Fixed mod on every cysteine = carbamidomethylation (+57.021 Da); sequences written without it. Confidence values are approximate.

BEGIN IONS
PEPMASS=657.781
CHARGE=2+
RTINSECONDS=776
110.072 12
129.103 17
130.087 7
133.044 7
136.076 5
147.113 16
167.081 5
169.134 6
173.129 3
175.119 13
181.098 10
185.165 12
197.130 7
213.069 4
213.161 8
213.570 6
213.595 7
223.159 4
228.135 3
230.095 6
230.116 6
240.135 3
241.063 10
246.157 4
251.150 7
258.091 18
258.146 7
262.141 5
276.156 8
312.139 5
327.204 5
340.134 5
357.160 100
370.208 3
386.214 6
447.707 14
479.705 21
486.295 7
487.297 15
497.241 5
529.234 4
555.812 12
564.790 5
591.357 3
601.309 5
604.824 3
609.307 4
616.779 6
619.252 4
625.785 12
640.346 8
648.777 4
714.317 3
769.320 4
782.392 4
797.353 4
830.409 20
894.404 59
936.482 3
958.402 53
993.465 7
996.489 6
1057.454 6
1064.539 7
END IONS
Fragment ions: b3 357.160; y7-CH4SO 894.404; y7 958.402; y7(2+) 479.705; b2 258.091; y1-H2O 129.103; y1 147.113; y7-CH4SO(2+) 447.707; precursor-CH4SO(2+) 625.785; y2 276.156; y2-H2O 258.146; a1 133.044; y1-NH3 130.087; a2 230.095; imm. Y 136.076; y8-CH4SO(2+) 497.241; precursor-H2O(2+) 648.777; y8(2+) 529.234; y6-CH4SO 797.353; y5 714.317
ID: CPVPM[+15.9949]M[+15.9949]YQEK [0.99]
Modifications: oxidation on M5 and oxidation on M6 | Source protein: Antithrombin-III (serpinc1, Q8AYE3) | Taxon: Danio rerio

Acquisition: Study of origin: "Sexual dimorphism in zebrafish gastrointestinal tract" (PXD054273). Derived from Danio rerio. Sample conditions: material: gastrointestinal tract. Cleaved with trypsin. Data were collected with HCD fragmentation on Q Exactive HF.